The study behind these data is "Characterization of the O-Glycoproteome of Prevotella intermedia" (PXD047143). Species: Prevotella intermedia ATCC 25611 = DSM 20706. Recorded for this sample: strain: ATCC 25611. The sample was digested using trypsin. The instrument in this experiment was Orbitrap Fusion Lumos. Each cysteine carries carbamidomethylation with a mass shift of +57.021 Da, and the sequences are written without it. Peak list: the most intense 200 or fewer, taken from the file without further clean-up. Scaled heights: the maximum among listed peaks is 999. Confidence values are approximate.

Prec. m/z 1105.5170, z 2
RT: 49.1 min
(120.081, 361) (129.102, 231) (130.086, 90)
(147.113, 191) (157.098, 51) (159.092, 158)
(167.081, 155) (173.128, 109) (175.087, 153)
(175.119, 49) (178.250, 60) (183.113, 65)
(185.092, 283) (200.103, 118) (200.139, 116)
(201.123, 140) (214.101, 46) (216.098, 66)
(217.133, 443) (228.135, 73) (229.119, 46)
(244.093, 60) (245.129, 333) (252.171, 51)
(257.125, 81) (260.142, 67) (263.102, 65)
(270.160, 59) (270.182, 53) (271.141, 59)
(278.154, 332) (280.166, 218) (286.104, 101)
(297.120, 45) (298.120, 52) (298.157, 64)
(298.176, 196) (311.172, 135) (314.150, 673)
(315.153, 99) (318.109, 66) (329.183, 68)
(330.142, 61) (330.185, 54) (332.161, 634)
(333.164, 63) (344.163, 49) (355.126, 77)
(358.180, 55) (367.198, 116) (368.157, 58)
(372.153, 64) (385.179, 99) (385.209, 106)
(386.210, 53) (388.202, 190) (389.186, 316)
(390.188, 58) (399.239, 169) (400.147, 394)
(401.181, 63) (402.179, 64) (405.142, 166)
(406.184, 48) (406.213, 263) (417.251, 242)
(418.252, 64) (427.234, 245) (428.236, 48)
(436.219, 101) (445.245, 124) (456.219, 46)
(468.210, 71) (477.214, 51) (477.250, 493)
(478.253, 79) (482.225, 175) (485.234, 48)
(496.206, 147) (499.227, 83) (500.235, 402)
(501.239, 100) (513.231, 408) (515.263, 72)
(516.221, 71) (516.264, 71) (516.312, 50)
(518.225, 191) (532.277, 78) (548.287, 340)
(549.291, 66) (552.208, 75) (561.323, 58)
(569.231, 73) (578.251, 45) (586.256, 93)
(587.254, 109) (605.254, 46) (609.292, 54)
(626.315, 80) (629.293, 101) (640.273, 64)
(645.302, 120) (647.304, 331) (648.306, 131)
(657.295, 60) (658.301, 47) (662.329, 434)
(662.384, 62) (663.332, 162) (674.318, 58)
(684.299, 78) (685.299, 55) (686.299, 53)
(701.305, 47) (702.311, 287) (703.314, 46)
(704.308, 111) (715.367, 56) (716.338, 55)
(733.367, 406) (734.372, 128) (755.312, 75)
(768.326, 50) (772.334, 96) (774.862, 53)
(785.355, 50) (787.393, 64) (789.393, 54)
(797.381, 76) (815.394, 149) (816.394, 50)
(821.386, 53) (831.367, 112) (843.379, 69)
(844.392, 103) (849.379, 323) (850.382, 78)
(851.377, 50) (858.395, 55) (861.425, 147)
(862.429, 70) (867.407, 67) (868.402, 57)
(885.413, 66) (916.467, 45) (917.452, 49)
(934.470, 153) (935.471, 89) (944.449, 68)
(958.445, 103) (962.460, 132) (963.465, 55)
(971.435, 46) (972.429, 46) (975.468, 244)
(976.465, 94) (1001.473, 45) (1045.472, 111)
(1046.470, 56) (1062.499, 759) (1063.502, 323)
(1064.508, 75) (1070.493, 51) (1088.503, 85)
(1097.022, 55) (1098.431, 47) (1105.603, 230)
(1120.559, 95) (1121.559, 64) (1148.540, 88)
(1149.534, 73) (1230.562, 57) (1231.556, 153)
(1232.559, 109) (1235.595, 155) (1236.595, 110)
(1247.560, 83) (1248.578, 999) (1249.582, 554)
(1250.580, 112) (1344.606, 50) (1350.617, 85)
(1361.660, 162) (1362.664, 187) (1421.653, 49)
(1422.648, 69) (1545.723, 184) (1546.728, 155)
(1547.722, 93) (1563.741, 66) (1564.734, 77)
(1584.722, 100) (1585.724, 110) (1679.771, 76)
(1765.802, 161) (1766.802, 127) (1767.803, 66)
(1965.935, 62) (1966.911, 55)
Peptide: FPSISDW(ox)IWSNQANAAQMK
Assignment confidence: 90%
Could also be: none in contention
Modifications: oxidation on W7 | Intensity explained: 69% | Cleavages seen: 17 of 18 | Order not shown by the fragments: F1-P2
What each peak is: [(120.08, "immonium F"), (129.10, "y1-H2O"), (130.09, "y1-NH3"), (147.11, "y1"), (157.10, "internal PS-CO"), (159.09, "immonium W"), (167.08, "internal PS-H2O"), (173.13, "internal SI-CO"), (183.11, "internal SI-H2O"), (185.09, "internal PS"), (200.10, "internal QA"), (201.12, "internal SI"), (217.13, "a2"), (245.13, "b2"), (257.13, "internal ANA"), (260.14, "y2-H2O"), (271.14, "internal AAQ"), (278.15, "y2"), (280.17, "internal PSI-H2O"), (298.18, "internal PSI"), (314.15, "b3-H2O"), (315.15, "b3-H2O 13C"), (318.11, "internal DW(ox)"), (330.14, "internal SNQ"), (332.16, "b3"), (333.16, "b3 13C"), (385.21, "internal PSIS"), (386.21, "internal PSIS 13C"), (388.20, "y3-H2O"), (389.19, "y3-NH3"), (390.19, "y3-NH3 13C"), (401.18, "internal SNQA"), (402.18, "internal AAQM"), (405.14, "internal SDW(ox)"), (406.21, "y3"), (417.25, "a4"), (418.25, "a4 13C"), (427.23, "b4-H2O"), (428.24, "b4-H2O 13C"), (445.25, "b4"), (477.25, "y4"), (478.25, "y4 13C"), (500.24, "internal PSISD"), (501.24, "internal PSISD 13C"), (516.22, "internal WSNQ"), (518.23, "internal ISDW(ox)"), (532.28, "b5"), (548.29, "y5"), (549.29, "y5 13C"), (629.29, "b6-H2O"), (645.30, "y6-NH3"), (647.30, "b6"), (648.31, "b6 13C"), (662.33, "y6"), (663.33, "y6 13C"), (702.31, "internal PSISDW(ox)"), (703.31, "internal PSISDW(ox) 13C"), (716.34, "y7-NH3"), (733.37, "y7"), (734.37, "y7 13C"), (821.39, "a7"), (831.37, "b7-H2O"), (844.39, "y8-NH3"), (849.38, "b7"), (850.38, "b7 13C"), (861.43, "y8"), (862.43, "y8 13C"), (934.47, "a8"), (935.47, "a8 13C"), (944.45, "b8-H2O"), (958.45, "y9-NH3"), (962.46, "b8"), (963.47, "b8 13C"), (975.47, "y9"), (976.47, "y9 13C"), (1045.47, "y10-NH3"), (1046.47, "y10-NH3 13C"), (1062.50, "y10"), (1063.50, "y10 13C"), (1064.51, "y10 13C2"), (1148.54, "b9"), (1149.53, "b9 13C"), (1230.56, "y11-H2O"), (1231.56, "y11-NH3"), (1232.56, "y11-NH3 13C"), (1248.58, "y11"), (1249.58, "y11 13C"), (1250.58, "y11 13C2"), (1361.66, "y12"), (1362.66, "y12 13C"), (1545.72, "y13-H2O"), (1546.73, "y13-H2O 13C"), (1547.72, "y13-H2O 13C2"), (1563.74, "y13"), (1564.73, "y13 13C"), (1765.80, "y15"), (1766.80, "y15 13C"), (1767.80, "y15 13C2")]